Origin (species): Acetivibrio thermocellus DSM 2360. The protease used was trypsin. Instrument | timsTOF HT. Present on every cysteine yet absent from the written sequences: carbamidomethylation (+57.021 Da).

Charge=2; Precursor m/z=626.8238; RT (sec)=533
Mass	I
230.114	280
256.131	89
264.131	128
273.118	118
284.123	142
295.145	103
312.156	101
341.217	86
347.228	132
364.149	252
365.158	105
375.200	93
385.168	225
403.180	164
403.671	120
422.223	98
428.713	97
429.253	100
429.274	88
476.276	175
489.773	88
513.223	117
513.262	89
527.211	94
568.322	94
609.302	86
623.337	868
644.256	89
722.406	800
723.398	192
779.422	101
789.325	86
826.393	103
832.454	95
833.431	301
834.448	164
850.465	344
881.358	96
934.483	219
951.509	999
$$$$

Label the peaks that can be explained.
347.23	y3 +SIK
623.34	y5 +FE
722.41	y6 +V
850.47	y7 +Q
951.51	y8 +T
403.18	b4
832.45	y7-18
833.43	y7-17
934.48	y8-17
284.12	b3-18
385.17	b4-18
513.22	b5-18
230.11	TQ internal
364.15	FES internal
375.20	QVF internal

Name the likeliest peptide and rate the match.
DSVTQVFESIK - 0.99

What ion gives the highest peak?
It is y8 at m/z 951.509: the last 8 residues (TQVFESIK), charge 1+.

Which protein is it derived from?
Copper amine oxidase-like domain-containing protein (Cthe_1912, A3DGQ2), residues 292 to 302.